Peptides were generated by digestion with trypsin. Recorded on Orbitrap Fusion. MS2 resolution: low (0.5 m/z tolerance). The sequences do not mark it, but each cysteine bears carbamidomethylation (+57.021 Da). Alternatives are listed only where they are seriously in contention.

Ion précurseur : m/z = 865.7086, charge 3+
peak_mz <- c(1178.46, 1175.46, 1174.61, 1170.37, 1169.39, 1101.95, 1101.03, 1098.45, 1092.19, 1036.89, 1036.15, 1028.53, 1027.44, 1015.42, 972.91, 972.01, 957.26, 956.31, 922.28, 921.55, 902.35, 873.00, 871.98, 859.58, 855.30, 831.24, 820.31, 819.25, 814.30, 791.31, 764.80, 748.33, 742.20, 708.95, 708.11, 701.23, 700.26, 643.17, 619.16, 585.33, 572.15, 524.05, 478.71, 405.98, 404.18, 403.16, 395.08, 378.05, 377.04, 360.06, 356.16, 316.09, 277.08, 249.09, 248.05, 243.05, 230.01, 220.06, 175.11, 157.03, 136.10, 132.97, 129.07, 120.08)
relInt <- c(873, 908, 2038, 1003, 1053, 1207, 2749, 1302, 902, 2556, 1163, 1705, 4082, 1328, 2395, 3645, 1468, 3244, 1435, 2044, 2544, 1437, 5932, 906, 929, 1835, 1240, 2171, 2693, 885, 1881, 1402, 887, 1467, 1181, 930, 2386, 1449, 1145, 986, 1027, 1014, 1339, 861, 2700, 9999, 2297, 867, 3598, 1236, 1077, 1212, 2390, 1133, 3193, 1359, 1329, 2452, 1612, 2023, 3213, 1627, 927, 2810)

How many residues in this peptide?
A total of 23 residues.

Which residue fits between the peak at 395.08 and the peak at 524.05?
Between the peaks lies a gap of 128.97, matching glutamate (E), for which the residue mass is 129.04.

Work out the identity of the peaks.
175.11 y1 +R | 403.16 y3 +PM | 619.16 y5 +TD | 748.33 y6 +E | 819.25 y7 +A | 956.31 y8 +H | 478.71 y8^2 | 1027.44 y9 +A | 1098.45 y10 +A | 1169.39 y11 +A | 585.33 y11^2 | 764.80 y14^2 +LMD | 814.30 y15^2 +V | 871.98 y16^2 +D | 921.55 y17^2 +V | 972.01 y18^2 +T | 1036.89 y19^2 +E | 1101.03 y20^2 +E | 1174.61 y21^2 +F | 248.05 b2 +CS | 395.08 b3 +F | 524.05 b4 +E | 157.03 y1-H2O | 230.01 b2-H2O | 377.04 b3-H2O | 132.97 a1 | 220.06 a2 | 120.08 F immonium | 378.05 b3-H2O+i | 404.18 y3+i | 957.26 y8+i | 1028.53 y9+i

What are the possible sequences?
1. CSFEETVDVLMDAAAHAETDPMR 0.99

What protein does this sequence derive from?
DNA-directed RNA polymerase II subunit RPB1 (Polr2A, P04052, Drosophila melanogaster), residues 1422 to 1444 (not unique: other genes encoding it, 2).